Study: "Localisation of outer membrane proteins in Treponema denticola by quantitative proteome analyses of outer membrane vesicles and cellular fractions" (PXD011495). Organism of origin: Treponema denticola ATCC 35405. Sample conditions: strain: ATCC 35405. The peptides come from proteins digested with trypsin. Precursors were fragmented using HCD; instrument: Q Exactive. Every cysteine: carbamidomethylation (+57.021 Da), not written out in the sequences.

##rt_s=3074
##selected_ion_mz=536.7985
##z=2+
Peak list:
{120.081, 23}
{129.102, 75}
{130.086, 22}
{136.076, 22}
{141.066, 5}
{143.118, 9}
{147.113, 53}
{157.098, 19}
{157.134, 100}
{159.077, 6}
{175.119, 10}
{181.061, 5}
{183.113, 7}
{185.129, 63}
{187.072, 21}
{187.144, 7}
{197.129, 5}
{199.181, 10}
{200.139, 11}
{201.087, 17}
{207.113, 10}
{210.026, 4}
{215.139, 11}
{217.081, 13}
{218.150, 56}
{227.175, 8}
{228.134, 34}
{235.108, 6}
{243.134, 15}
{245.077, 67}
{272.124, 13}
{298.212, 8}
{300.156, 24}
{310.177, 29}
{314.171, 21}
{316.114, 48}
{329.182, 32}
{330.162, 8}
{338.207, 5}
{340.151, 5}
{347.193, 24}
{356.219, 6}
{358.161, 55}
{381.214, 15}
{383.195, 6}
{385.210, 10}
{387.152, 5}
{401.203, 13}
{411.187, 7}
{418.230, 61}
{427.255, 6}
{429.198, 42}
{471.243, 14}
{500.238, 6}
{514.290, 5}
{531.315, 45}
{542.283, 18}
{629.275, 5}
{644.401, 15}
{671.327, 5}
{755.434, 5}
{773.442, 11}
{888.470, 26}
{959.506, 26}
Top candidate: IADEIIAEAK, 0.99
PTMs: none
Theoretical neutral mass: 1071.5812 Da
Mass error: +1.2 ppm
Matched intensity: 82%
Protein: Elongation factor G (TDE_0947, Q73P52)
Residues: 675-684
Residues the ladder does not order: none
Marked peaks: 157.134 -> a2, 129.102 -> y1-H2O, 245.077 -> int. DE, 185.129 -> b2, 418.230 -> y4, 218.150 -> y2, 358.161 -> int. DEI, 147.113 -> y1, 316.114 -> int. ADE, 531.315 -> y5, 429.198 -> b4, 329.182 -> y3-H2O, 888.470 -> y8, 959.506 -> y9, 347.193 -> y3, 300.156 -> b3, 130.086 -> y1-NH3, 187.072 -> int. AD, 314.171 -> int. IAE, 542.283 -> b5, 201.087 -> int. AE, 644.401 -> y6, 243.134 -> int. EI, 471.243 -> int. DEII, 217.081 -> int. DE-CO, 401.203 -> y4-NH3, 272.124 -> int. AEA, 215.139 -> int. EI-CO, 200.139 -> y2-H2O, 773.442 -> y7, 199.181 -> int. II-CO, 385.210 -> int. IAEA, 227.175 -> int. II, 298.212 -> int. IIA, 411.187 -> b4-H2O, 427.255 -> int. EIIA, 159.077 -> int. AD-CO, 356.219 -> int. EII, 514.290 -> y5-NH3, 340.151 -> int. DEI-H2O, 338.207 -> int. EII-H2O, 755.434 -> y7-H2O